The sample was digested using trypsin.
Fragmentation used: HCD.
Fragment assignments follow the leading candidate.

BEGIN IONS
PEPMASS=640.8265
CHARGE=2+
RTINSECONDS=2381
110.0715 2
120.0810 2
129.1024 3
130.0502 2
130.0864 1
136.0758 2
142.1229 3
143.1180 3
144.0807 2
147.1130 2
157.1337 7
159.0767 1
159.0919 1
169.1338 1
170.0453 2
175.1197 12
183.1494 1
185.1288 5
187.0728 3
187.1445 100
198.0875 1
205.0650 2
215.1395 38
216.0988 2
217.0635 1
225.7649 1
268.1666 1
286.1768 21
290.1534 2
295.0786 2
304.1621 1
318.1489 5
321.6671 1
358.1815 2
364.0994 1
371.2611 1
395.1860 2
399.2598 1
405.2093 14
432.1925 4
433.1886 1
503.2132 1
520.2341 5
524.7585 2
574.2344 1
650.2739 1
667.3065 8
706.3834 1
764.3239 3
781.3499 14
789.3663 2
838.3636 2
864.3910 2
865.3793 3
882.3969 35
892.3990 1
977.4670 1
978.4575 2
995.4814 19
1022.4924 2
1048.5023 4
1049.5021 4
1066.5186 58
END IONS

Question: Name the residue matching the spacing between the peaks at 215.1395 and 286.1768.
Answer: The interval measures 71.0373 and matches alanine (A), residue mass 71.0371.

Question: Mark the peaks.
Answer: 187.14 is a2, 1066.52 is y9, 215.14 is b2, 882.40 is y7, 286.18 is b3, 995.48 is y8, 405.21 is y3, 781.35 is y6, 175.12 is y1, 667.31 is y5, 157.13 is int. IA-CO, 520.23 is y4, 185.13 is int. IA, 1049.50 is y9-H2O isotope, 1048.50 is y9-H2O, 764.32 is y6-NH3, 216.10 is int. TN, 120.08 is imm(F), 864.39 is y7-H2O, 524.76 is y9-H2O^2, 978.46 is y8-NH3, 268.17 is b3-H2O, 198.09 is int. TN-H2O, 977.47 is y8-H2O, 650.27 is y5-NH3, 503.21 is y4-NH3, 304.16 is y2, 433.19 is y7-NH3^2, 399.26 is b4

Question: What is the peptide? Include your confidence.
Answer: TIALTNFDTER [almost certain, 99%]

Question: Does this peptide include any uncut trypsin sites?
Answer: The peptide contains none.

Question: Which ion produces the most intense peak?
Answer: For m/z 187.1445, the assignment is a2: the first 2 residues (TI), charge 1+, minus CO.